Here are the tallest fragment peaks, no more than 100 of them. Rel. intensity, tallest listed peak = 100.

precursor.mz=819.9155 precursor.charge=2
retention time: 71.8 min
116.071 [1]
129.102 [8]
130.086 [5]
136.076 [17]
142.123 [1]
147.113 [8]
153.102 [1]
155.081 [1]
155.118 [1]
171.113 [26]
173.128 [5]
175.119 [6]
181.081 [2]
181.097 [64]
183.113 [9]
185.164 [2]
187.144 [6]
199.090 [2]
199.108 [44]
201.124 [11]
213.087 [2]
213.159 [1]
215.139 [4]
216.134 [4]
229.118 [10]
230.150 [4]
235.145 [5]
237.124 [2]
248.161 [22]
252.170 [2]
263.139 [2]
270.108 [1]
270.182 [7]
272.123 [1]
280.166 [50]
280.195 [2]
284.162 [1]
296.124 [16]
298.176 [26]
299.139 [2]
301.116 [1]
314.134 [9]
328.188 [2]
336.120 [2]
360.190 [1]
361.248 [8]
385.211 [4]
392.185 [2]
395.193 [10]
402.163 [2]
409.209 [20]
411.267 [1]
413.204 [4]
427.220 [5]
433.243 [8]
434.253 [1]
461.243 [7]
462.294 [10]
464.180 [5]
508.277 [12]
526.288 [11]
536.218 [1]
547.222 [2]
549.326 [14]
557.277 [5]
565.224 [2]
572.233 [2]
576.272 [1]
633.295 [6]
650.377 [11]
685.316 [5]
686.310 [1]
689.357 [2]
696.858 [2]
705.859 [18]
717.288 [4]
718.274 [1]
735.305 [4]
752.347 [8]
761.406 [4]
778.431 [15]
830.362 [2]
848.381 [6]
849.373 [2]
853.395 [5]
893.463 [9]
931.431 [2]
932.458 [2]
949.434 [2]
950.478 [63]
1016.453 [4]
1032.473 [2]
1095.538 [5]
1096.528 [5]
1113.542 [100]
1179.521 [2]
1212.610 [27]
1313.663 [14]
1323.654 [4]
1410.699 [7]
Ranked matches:
* LDPTVYGDQTSTITK: 0.99
Calculated monoisotopic mass: 1637.8148 Da; Intensity explained: 77%; Backbone bonds with an ion: 13 of 14; Organism: Glycine max
Marked peaks: y1-H2O (129.102), y1-NH3 (130.086), imm(Y) (136.076), y1 (147.113), internal PT-CO (171.113), internal PT-H2O (181.097), internal TI-CO (187.144), internal PT (199.108), a2 (201.124), internal DP (213.087), internal TI (215.139), b2 (229.118), y2-H2O (230.150), internal VY-CO (235.145), y2 (248.161), internal VY (263.139), internal DPT-H2O (296.124), a3 (298.176), internal GDQ (301.116), internal DPT (314.134), internal YGD (336.120), y3 (361.248), internal GDQT (402.163), b4-H2O (409.209), internal DPTV (413.204), b4 (427.220), internal PTVY (461.243), y4 (462.294), internal YGDQ (464.180), b5-H2O (508.277), b5 (526.288), y5 (549.326), y10 2+ (557.277), y6 (650.377), b6 (689.357), y13-H2O 2+ (696.858), y13 2+ (705.859), y7-NH3 (761.406), y7 (778.431), y8 (893.463), y9-H2O (932.458), y9 (950.478), y10-H2O (1095.538), y10-NH3 (1096.528), y10 (1113.542), y11 (1212.610), y12 (1313.663), y13 (1410.699)

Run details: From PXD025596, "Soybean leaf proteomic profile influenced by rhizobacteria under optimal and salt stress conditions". Sample source (organism): Glycine max. Recorded for this sample: material: leaf; setting: growth chamber, vermiculite; time: 28 days after planting. Digestion: trypsin. The experiment used Q Exactive HF as its mass spectrometer.